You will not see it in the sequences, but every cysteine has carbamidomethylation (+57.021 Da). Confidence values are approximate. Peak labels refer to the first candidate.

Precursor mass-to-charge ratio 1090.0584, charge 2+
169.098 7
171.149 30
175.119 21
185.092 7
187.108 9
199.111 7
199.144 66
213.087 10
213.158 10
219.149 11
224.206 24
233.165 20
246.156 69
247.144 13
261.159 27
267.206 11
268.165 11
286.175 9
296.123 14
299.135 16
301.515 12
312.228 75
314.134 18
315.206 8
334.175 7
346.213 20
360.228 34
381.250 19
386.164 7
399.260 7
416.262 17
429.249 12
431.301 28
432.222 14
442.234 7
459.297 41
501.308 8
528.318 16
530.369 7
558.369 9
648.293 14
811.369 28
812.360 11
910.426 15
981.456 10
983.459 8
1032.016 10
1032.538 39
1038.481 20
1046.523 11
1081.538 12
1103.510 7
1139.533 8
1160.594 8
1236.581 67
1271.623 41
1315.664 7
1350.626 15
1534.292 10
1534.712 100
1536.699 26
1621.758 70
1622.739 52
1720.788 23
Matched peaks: 1534.712 is y(15)+; 312.228 is b(3)+; 1621.758 is y(16)+; 246.156 is y(2)+; 1236.581 is y(12)+; 199.144 is b(2)+; 459.297 is b(4)+; 360.228 is int VLF; 171.149 is a(2)+; 431.301 is a(4)+; 261.159 is int LF; 175.119 is y(1)+; 233.165 is int LF-CO; 1038.481 is y(10)+; 299.135 is int PSN; 1350.626 is y(13)+; 910.426 is y(8)+; 432.222 is y(4)+; 648.293 is y(6)+; 247.144 is int FV; 1081.538 is precursor-NH3++; 219.149 is int FV-CO; 213.158 is int VL; 1032.016 is y(20)-NH3++; 981.456 is y(9)+; 558.369 is b(5)+; 187.108 is int VS; 1139.533 is y(11)+; 334.175 is int FVS; 530.369 is a(5)+; 386.164 is int SPSN; 185.092 is int SP; 169.098 is int VS-H2O
Rank 1: VVLFVSPSNPTGAVYSEADAR (confidence 0.99)
PTMs: none | Mass error: +3.0 ppm | Matched intensity: 63% | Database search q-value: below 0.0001 | Precursor neutral mass: 2178.102 Da | Order not shown by the fragments: P7-S8, V14-Y15, S16-E17, A18-D19

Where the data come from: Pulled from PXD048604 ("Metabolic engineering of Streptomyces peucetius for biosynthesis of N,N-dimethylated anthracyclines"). Sample from Streptomyces peucetius subsp. caesius. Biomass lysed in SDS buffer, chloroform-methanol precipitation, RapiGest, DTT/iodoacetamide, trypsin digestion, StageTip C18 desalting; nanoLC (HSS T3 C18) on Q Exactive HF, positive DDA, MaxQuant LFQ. Cleavage enzyme: trypsin. Recorded with HCD fragmentation (instrument: Q Exactive HF).